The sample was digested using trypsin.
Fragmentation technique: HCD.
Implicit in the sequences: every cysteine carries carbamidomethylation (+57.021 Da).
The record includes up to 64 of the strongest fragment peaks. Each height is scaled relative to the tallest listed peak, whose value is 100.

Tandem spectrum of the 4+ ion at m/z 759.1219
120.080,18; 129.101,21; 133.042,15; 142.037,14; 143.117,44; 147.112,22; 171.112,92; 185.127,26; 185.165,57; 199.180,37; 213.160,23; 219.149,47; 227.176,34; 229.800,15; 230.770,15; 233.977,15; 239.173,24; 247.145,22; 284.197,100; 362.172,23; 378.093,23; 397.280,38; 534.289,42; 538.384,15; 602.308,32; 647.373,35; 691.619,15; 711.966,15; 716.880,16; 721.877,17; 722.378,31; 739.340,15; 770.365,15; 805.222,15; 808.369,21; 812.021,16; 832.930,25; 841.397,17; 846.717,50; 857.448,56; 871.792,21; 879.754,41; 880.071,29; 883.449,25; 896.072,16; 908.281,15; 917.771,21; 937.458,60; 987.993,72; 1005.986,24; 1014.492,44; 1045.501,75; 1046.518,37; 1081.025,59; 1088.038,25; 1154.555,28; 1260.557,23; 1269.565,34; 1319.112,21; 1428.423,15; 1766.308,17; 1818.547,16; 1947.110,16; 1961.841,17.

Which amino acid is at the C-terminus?
Lysine (K).

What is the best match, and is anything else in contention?
VAILVDDM(ox)ADTCGTICHAADKLLSAGATK
Estimated confidence: confident, 99%

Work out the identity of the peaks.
[(129.101, "y1-H2O"), (133.042, "Imm-C(cam)"), (143.117, "a2"), (147.112, "y1"), (171.112, "b2"), (185.127, "internal-AI"), (185.165, "internal-LV-CO"), (199.180, "internal-IL-CO"), (213.160, "internal-LV"), (227.176, "internal-IL"), (284.197, "b3"), (397.280, "b4"), (534.289, "y6"), (647.373, "y7"), (721.877, "y14++"), (808.369, "y23+++"), (846.717, "y24+++"), (857.448, "y17++"), (937.458, "y18++"), (987.993, "y19++"), (1045.501, "y20++"), (1081.025, "y21++"), (1154.555, "y22++"), (1260.557, "y24-H2O++"), (1269.565, "y24++"), (1319.112, "y25++")]